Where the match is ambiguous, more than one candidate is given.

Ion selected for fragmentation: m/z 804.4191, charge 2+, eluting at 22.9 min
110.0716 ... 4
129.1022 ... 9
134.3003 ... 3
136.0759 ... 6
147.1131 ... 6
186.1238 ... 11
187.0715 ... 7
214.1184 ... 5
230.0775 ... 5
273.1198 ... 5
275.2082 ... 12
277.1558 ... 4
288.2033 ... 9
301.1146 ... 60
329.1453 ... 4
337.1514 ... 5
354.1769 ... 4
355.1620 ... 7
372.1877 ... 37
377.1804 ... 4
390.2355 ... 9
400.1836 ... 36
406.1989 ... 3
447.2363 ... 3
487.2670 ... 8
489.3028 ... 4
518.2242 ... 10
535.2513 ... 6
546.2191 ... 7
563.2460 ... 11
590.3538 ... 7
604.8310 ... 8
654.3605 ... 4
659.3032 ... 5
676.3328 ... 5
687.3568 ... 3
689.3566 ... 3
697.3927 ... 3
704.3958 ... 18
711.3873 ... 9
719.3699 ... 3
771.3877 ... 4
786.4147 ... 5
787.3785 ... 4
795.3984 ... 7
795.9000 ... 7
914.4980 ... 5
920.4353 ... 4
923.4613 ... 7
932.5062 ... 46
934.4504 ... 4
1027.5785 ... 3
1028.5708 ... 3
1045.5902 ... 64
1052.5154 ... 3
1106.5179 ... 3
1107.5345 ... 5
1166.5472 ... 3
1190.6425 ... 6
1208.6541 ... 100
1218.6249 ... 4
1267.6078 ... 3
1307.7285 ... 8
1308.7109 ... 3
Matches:
  ADNVYLEVNTVDKK | firm
Mods: none; Theoretical neutral mass: 1606.8203 Da; Precursor mass error: +2.1 ppm; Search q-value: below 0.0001; Source protein: Two component transcriptional regulator, LytTR family (Celly_2691, F0RAE5); Residues: 171-184; Neutral mass: 1606.824 Da; Order taken from the database: A1-D2, E7-V8
Identified fragments: {"129.1022": "y1-H2O", "136.0759": "immonium Y", "147.1131": "y1", "186.1238": "int. NV-CO", "187.0715": "b2", "214.1184": "int. NV", "230.0775": "int. DN", "273.1198": "a3", "275.2082": "y2", "277.1558": "int. YL", "301.1146": "b3", "329.1453": "int. DNV", "372.1877": "a4", "377.1804": "int. NVY", "390.2355": "y3", "400.1836": "b4", "406.1989": "int. YLE", "489.3028": "y4", "535.2513": "a5", "546.2191": "b5-NH3", "563.2460": "b5", "590.3538": "y5", "604.8310": "y10²⁺", "654.3605": "y11²⁺", "659.3032": "b6-NH3", "676.3328": "b6", "704.3958": "y6", "711.3873": "y12²⁺", "795.9000": "precursor-NH3²⁺", "914.4980": "y8-H2O", "932.5062": "y8", "1027.5785": "y9-H2O", "1028.5708": "y9-NH3", "1045.5902": "y9", "1190.6425": "y10-H2O", "1208.6541": "y10", "1307.7285": "y11"}

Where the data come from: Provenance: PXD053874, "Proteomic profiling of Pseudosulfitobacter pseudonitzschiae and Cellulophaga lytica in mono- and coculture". Species listed for the study: Cellulophaga lytica and Pseudosulfitobacter pseudonitzschiae. The sample: material: cells from agar colonies; medium: RMAR agar (1.2% agar). Proteolysis: trypsin. MS/MS on Orbitrap Exploris 480, fragmentation by HCD.